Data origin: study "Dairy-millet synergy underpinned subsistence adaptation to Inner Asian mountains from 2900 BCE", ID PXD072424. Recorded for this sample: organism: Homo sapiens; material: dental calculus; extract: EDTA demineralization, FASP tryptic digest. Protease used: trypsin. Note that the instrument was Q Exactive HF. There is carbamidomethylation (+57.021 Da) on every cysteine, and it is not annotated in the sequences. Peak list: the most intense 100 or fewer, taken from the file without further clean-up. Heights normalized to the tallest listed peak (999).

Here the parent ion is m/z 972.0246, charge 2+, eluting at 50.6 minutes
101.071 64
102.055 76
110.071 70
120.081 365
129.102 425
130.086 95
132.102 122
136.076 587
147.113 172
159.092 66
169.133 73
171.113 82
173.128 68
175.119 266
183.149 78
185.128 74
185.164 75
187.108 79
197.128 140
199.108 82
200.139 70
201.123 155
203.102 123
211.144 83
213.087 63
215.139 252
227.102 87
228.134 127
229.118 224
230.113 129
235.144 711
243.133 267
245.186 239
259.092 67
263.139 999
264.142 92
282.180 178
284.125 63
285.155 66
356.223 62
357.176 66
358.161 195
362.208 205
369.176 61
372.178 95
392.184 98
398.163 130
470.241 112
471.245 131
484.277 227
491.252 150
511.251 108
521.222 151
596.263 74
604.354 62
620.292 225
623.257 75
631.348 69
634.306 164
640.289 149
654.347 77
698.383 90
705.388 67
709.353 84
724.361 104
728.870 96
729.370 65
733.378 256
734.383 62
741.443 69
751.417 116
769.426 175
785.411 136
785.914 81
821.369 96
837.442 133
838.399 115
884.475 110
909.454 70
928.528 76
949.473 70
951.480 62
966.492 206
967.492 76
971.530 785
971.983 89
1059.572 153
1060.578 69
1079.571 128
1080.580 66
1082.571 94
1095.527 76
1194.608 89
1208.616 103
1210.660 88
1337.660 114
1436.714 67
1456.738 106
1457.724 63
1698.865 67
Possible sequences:
* VYVEELKPTPEGNLEIL: near certain, 99%
Mods: none | Elemental formula: C89H143N19O29 | Calculated mass: 1942.0299 Da | Matched intensity: 41% | Bond coverage: 11 of 16 | Observed mass: 1942.035 Da | Residues the ladder does not order: V1-Y2, P8-T9, P10-N13
Explained peaks: 132.102 = y1, 245.186 = y2, 884.475 = y8, 1082.571 = y10, 1210.660 = y11, 263.139 = b2, 362.208 = b3, 491.252 = b4, 620.292 = b5, 733.378 = b6, 1059.572 = b9, 1456.738 = b13, 728.870 = b13(2+), 785.411 = b14(2+), 1698.865 = b15, 356.223 = y3-H2O, 235.144 = a2, 284.125 = internal-PEG, 285.155 = internal-GNL, 357.176 = internal-NLE, 358.161 = internal-VEE, 372.178 = internal-EEL, 392.184 = internal-YVE, 471.245 = internal-VEEL, 511.251 = internal-PEGNL, 521.222 = internal-YVEE, 102.055 = immonium E, 136.076 = immonium Y, 264.142 = b2 isotope, 729.370 = b13(2+) isotope, 734.383 = b6 isotope, 785.914 = b14(2+) isotope, 1060.578 = b9 isotope